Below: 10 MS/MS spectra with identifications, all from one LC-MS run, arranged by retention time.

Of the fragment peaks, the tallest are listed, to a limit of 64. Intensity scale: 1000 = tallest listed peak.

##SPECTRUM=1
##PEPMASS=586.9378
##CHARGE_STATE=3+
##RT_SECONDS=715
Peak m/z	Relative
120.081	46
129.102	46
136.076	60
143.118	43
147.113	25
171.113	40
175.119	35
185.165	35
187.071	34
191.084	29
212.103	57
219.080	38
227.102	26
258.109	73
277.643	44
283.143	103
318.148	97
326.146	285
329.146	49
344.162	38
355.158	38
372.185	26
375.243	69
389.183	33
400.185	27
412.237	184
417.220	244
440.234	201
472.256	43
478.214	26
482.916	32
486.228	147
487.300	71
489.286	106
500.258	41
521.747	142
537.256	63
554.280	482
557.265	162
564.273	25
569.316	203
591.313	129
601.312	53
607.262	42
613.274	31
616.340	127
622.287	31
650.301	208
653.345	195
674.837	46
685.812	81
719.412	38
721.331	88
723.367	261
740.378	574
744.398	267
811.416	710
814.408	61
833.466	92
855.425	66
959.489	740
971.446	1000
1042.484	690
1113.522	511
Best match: GLM[Oxidation]AAGEAAC[Carbamidomethyl]ASVHGANR
Assignment confidence: secure
Alternatives: none
Elemental formula: C69H115N25O25S2 | Cleavages seen: 13 of 17 | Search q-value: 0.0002 | Protein match: Succinate dehydrogenase [ubiquinone] flavoprotein subunit, mitochondrial (PPAR00522_LOCUS1263, A0A7S0UQ10)
Fragment ions: 143.118: a2 | 171.113: b2 | 175.119: y1 | 187.071: GE internal | 191.084: M[Oxidation]A-CO internal | 219.080: M[Oxidation]A internal | 258.109: AGE internal | 277.643: y5++ | 318.148: b3 | 329.146: AAGE internal | 389.183: b4 | 417.220: y4 | 486.228: y9++ | 521.747: y10++ | 537.256: y5-NH3 | 554.280: y5 | 557.265: y11++ | 613.274: y12-NH3++ | 650.301: y13++ | 653.345: y6 | 685.812: y14++ | 721.331: y15++ | 740.378: y7 | 811.416: y8 | 971.446: y9 | 1042.484: y10 | 1113.522: y11

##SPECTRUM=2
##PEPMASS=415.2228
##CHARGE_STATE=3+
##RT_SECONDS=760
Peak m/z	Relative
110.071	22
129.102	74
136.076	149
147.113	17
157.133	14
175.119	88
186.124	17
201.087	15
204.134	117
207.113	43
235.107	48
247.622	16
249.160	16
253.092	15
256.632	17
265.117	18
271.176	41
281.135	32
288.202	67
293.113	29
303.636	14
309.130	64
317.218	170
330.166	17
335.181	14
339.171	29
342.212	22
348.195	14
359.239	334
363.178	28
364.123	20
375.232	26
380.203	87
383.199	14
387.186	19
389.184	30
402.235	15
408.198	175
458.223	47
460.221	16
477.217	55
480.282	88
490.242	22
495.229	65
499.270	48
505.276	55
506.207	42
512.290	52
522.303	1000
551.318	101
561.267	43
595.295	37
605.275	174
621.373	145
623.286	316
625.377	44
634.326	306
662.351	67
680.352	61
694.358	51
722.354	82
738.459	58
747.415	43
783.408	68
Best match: GGGHVSQVYALR
Assignment confidence: secure
Alternatives: none
Elemental formula: C54H86N18O16 | Cleavages seen: 8 of 11 | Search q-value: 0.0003 | Protein match: Small ribosomal subunit protein uS9c (PPAR00522_LOCUS15566, A0A6U0XC29)
Fragment ions: 110.071: imm. H | 136.076: imm. Y | 175.119: y1 | 207.113: YA-CO internal | 235.107: YA internal | 271.176: y2-NH3 | 281.135: a4 | 288.202: y2 | 303.636: b7-NH3++ | 309.130: b4 | 342.212: y3-NH3 | 359.239: y3 | 380.203: a5 | 408.198: b5 | 477.217: b6-H2O | 495.229: b6 | 505.276: y4-NH3 | 522.303: y4 | 595.295: a7 | 605.275: b7-H2O | 621.373: y5 | 623.286: b7 | 694.358: a8 | 722.354: b8
Probably co-isolated: MKETAEAYLGK, 3+, precursor 414.21. Ions: 147.113: y1 | 204.134: y2 | 317.218: y3 | 389.184: b3 | 480.282: y4 | 551.318: y5 | 561.267: b5

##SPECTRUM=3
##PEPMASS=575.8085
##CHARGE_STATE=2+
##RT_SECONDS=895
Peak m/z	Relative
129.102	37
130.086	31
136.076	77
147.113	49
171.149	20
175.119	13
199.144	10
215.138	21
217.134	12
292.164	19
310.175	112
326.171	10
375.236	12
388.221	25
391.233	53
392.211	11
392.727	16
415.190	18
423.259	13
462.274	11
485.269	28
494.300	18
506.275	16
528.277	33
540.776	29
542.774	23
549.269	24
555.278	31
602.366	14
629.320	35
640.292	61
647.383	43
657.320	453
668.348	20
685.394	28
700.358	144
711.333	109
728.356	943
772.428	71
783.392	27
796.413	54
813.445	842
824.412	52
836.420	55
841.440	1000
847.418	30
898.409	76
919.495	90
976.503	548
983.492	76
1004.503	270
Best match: REEIEALYK
Assignment confidence: secure
Alternatives: none
Elemental formula: C51H83N13O17 | Cleavages seen: 6 of 8 | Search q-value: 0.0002 | Protein match: 3-oxoacyl-[acyl-carrier-protein] reductase (A6XGT9)
Fragment ions: 129.102: y1-H2O | 130.086: y1-NH3 | 136.076: imm. Y | 147.113: y1 | 292.164: y2-H2O | 310.175: y2 | 415.190: b3 | 423.259: y3 | 494.300: y4 | 528.277: b4 | 629.320: a5 | 640.292: b5-NH3 | 657.320: b5 | 700.358: a6 | 711.333: b6-NH3 | 728.356: b6 | 813.445: a7 | 824.412: b7-NH3 | 841.440: b7 | 976.503: y8-H2O | 1004.503: b8

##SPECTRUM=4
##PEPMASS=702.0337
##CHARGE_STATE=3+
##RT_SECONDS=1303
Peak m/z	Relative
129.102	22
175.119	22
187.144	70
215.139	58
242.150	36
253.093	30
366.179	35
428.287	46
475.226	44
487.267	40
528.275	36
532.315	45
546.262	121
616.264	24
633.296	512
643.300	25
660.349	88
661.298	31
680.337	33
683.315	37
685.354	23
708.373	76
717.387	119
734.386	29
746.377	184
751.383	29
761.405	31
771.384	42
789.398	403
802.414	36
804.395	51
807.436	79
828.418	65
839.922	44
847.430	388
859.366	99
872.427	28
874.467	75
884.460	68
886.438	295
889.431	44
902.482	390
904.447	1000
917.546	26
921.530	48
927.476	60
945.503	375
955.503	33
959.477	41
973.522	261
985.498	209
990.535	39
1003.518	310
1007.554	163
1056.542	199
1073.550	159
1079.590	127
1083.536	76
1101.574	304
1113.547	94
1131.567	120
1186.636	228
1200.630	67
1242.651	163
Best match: KISTTEEIAQVGTISANGER
Assignment confidence: secure
Alternatives: none
Elemental formula: C87H150N26O34 | Cleavages seen: 12 of 19 | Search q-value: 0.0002 | Protein match: Uncharacterized protein (PPAR00522_LOCUS16354, A0A7S0V829)
Fragment ions: 175.119: y1 | 475.226: y4 | 487.267: b9++ | 546.262: y5 | 616.264: y6-NH3 | 633.296: y6 | 660.349: b6 | 746.377: y7 | 761.405: a7 | 771.384: b7-H2O | 789.398: b7 | 847.430: y8 | 884.460: b8-H2O | 886.438: y9-H2O | 902.482: b8 | 904.447: y9 | 955.503: b9-H2O | 973.522: b9 | 985.498: y10-H2O | 1003.518: y10 | 1101.574: b10 | 1113.547: y11-H2O | 1131.567: y11 | 1200.630: b11
Probably co-isolated: TILQVEGQTGLNK, 2+, precursor 700.89. Ions: 215.139: b2 | 717.387: y7 | 945.503: y9 | 1073.550: y10 | 1186.636: y11

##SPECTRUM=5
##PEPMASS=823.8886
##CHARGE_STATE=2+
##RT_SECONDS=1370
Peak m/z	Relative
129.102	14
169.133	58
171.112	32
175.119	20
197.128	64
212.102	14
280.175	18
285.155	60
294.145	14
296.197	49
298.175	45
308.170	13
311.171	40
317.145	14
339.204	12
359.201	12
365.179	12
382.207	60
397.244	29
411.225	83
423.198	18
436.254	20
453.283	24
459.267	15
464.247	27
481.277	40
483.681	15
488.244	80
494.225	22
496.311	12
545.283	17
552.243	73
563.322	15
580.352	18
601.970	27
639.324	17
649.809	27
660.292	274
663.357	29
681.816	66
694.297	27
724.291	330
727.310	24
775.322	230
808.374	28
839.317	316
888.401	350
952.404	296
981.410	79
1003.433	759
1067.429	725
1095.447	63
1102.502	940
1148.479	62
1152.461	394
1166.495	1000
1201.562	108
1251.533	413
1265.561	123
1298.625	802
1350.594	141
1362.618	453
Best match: VANPVVDLDGDEM[Oxidation]TR
Assignment confidence: secure
Alternatives: none
Elemental formula: C67H111N19O27S | Cleavages seen: 11 of 14 | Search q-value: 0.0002 | Protein match: Isopropylmalate dehydrogenase-like domain-containing protein (PPAR00522_LOCUS9329, A0A7S0V153)
Fragment ions: 169.133: PV-CO internal | 171.112: b2 | 175.119: y1 | 197.128: PV internal | 212.102: NP internal | 285.155: b3 | 296.197: PVV internal | 311.171: NPV internal | 359.201: y3-CH4SO | 365.179: b4-NH3 | 382.207: b4 | 411.225: PVVD internal | 423.198: y3 | 453.283: a5 | 464.247: b5-NH3 | 481.277: b5 | 488.244: y4-CH4SO | 552.243: y4 | 563.322: b6-NH3 | 649.809: y12-CH4SO++ | 660.292: y6-CH4SO | 681.816: y12++ | 724.291: y6 | 775.322: y7-CH4SO | 839.317: y7 | 888.401: y8-CH4SO | 952.404: y8 | 1003.433: y9-CH4SO | 1067.429: y9 | 1102.502: y10-CH4SO | 1148.479: y10-H2O | 1166.495: y10 | 1201.562: y11-CH4SO | 1265.561: y11 | 1298.625: y12-CH4SO | 1362.618: y12

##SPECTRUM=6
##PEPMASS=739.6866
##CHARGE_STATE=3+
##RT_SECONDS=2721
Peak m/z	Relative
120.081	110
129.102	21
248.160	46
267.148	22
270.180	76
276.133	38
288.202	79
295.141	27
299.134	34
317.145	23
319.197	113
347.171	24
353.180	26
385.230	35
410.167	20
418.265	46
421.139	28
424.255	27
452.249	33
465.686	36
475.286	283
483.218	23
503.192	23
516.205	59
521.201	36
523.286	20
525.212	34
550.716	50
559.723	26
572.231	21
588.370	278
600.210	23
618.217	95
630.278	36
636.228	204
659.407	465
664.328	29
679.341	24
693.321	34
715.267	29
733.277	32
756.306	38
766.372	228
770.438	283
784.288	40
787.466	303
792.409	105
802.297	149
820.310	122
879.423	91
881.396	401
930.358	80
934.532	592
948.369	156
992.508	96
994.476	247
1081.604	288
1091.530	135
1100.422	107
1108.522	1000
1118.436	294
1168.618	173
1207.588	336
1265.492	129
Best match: AGSTGM[Oxidation]DPSQTSFFQALGVATK
Assignment confidence: secure
Alternatives: none
Elemental formula: C95H149N25O34S | Cleavages seen: 15 of 21 | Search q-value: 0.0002 | Protein match: 60S acidic ribosomal protein P0 (PPAR00522_LOCUS22097, A0A7S0YXH1)
Fragment ions: 120.081: imm. F | 129.102: y1-H2O | 248.160: y2 | 267.148: FF-CO internal | 270.180: LGV internal | 276.133: FQ internal | 295.141: FF internal | 299.134: b4-H2O | 317.145: b4 | 319.197: y3 | 347.171: FQA internal | 385.230: y8-H2O++ | 418.265: y4 | 421.139: TGM[Oxidation]D internal | 475.286: y5 | 503.192: b6-H2O | 521.201: b6 | 572.231: b7-CH4SO | 588.370: y6 | 618.217: b7-H2O | 636.228: b7 | 659.407: y7 | 715.267: b8-H2O | 733.277: b8 | 770.438: y8-NH3 | 787.466: y8 | 802.297: b9-H2O | 820.310: b9 | 930.358: b10-H2O | 934.532: y9 | 948.369: b10 | 1081.604: y10 | 1118.436: b12-H2O

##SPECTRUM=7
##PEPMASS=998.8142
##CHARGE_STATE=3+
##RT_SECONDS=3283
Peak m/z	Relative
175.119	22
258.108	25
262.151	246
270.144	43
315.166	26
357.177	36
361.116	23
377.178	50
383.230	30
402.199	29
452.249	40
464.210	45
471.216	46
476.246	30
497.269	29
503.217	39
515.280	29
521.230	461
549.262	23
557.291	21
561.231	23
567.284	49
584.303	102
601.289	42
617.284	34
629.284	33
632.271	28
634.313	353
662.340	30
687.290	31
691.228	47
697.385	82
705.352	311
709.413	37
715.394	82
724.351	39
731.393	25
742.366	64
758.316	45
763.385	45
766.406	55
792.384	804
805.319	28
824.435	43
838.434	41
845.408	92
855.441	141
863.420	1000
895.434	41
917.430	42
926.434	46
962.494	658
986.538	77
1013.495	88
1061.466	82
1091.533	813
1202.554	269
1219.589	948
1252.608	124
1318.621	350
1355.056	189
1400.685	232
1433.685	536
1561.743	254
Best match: ISSINSISALC[Carbamidomethyl]EASGADVQEVASAIGSDSR
Assignment confidence: secure
Alternatives: none
Elemental formula: C121H204N36O50S | Cleavages seen: 16 of 29 | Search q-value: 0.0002 | Protein match: UDP-glucose 6-dehydrogenase (PPAR00522_LOCUS13861, A0A7S0YIZ8)
Fragment ions: 175.119: y1 | 258.108: QE internal | 262.151: y2 | 270.144: b3-H2O | 315.166: SIN internal | 357.177: VQE internal | 361.116: C[Carbamidomethyl]EA internal | 377.178: y3 | 383.230: b4-H2O | 402.199: SSIN internal | 464.210: y4 | 497.269: b5-H2O | 503.217: y5-H2O | 515.280: b5 | 521.230: y5 | 584.303: b6-H2O | 601.289: y12-H2O++ | 617.284: y6-NH3 | 634.313: y6 | 697.385: b7-H2O | 705.352: y7 | 715.394: b7 | 792.384: y8 | 845.408: y9-H2O | 863.420: y9 | 962.494: y10 | 1091.533: y11 | 1202.554: y12-NH3 | 1219.589: y12 | 1433.685: b14 | 1561.743: b16

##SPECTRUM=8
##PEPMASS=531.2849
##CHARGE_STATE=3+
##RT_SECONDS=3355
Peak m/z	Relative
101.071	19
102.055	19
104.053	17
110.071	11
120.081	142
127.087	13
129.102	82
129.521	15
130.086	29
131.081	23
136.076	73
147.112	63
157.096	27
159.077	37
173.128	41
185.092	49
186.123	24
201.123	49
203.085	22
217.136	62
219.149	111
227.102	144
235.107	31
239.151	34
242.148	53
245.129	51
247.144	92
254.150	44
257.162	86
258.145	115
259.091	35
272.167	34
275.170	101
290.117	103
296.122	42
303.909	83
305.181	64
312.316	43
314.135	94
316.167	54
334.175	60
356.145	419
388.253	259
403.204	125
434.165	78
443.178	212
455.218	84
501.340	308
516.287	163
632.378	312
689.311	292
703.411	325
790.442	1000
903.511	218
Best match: VFSPEEISAMILQK
Assignment confidence: secure
Alternatives: none
Elemental formula: C72H118N16O22S | Cleavages seen: 10 of 13 | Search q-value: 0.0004 | Protein match: Uncharacterized protein (PPAR00522_LOCUS9605, A0A7S0UZ16)
Fragment ions: 101.071: imm. Q | 102.055: imm. E | 104.053: imm. M | 120.081: imm. F | 129.102: y1-H2O | 130.086: y1-NH3 | 131.081: SA-CO internal | 147.112: y1 | 157.096: SP-CO internal | 159.077: SA internal | 173.128: IS-CO internal | 185.092: SP internal | 201.123: IS internal | 203.085: AM internal | 217.136: MI-CO internal | 219.149: a2 | 227.102: PE internal | 235.107: FS internal | 242.148: LQ internal | 245.129: MI internal | 247.144: b2 | 257.162: y2-H2O | 258.145: y2-NH3 | 259.091: EE internal | 275.170: y2 | 290.117: SAM internal | 296.122: SPE-H2O internal | 314.135: SPE internal | 316.167: b3-H2O | 334.175: b3 | 356.145: PEE internal | 388.253: y3 | 443.178: SPEE internal | 501.340: y4 | 632.378: y5 | 689.311: b6 | 703.411: y6 | 790.442: y7

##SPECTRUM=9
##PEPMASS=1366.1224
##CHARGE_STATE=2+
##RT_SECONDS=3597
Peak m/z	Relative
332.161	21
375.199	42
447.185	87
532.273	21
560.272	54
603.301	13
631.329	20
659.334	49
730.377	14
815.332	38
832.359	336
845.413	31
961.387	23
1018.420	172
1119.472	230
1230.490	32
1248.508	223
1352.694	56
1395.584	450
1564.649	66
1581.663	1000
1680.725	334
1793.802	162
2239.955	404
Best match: GLSYAPYADLVWFETGEPNMDEAR
Assignment confidence: probable
Alternatives: none
Elemental formula: C123H175N29O40S | Cleavages seen: 11 of 23 | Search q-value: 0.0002 | Protein match: Isocitrate lyase (PPAR00522_LOCUS6381, A0A7S0YDB3)
Fragment ions: 332.161: YAP internal | 375.199: y3 | 447.185: PYAD internal | 560.272: PYADL internal | 659.334: PYADLV internal | 815.332: y7-NH3 | 832.359: y7 | 961.387: y8 | 1018.420: y9 | 1119.472: y10 | 1230.490: y11-H2O | 1248.508: y11 | 1395.584: y12 | 1564.649: y13-NH3 | 1581.663: y13 | 1680.725: y14 | 1793.802: y15 | 2239.955: y19

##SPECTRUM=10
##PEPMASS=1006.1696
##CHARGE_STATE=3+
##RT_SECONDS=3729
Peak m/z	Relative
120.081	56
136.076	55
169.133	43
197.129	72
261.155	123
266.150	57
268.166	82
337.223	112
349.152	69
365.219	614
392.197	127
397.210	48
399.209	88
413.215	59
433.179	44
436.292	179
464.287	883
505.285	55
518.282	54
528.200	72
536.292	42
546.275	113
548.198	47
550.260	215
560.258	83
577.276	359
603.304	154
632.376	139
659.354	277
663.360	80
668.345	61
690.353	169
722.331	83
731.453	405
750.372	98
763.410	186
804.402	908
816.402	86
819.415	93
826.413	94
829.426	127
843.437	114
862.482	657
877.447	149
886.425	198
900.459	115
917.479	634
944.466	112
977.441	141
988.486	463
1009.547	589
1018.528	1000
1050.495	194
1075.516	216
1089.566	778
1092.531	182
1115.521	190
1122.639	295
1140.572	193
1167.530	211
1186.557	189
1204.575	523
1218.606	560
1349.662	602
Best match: VPPAVPGIMFLSGGQSEMEATLNLNAMNK
Assignment confidence: secure
Alternatives: none
Elemental formula: C131H214N34O41S3 | Cleavages seen: 17 of 28 | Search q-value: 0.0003 | Protein match: Fructose-bisphosphate aldolase (A6XGS0)
Fragment ions: 120.081: imm. F | 169.133: a2 | 197.129: b2 | 261.155: y2 | 266.150: PPA internal | 268.166: PAV internal | 337.223: a4 | 365.219: b4 | 392.197: y3 | 413.215: NLNA internal | 436.292: a5 | 464.287: b5 | 505.285: IMFL internal | 536.292: y10-H2O++ | 546.275: PGIMF internal | 560.258: y5-NH3 | 577.276: y5 | 659.354: PGIMFL internal | 690.353: y6 | 731.453: b8 | 804.402: y7 | 862.482: b9 | 900.459: y8-NH3 | 917.479: y8 | 1009.547: b10 | 1018.528: y9 | 1089.566: y10 | 1122.639: b11 | 1218.606: y11 | 1349.662: y12

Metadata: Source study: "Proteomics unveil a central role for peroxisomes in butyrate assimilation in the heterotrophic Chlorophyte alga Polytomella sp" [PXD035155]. Species of origin: Polytomella sp. SAG 198.80. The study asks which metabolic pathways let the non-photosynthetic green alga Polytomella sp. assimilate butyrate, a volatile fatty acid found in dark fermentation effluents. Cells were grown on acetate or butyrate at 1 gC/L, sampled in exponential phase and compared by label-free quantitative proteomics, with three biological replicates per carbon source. Conditions of this sample: strain: SAG 198.80; material: cells; medium: HBP medium with butyrate (1 gC/L); time: exponential growth phase. Enzymatic digestion was performed using trypsin. Instrument of acquisition: Q Exactive HF.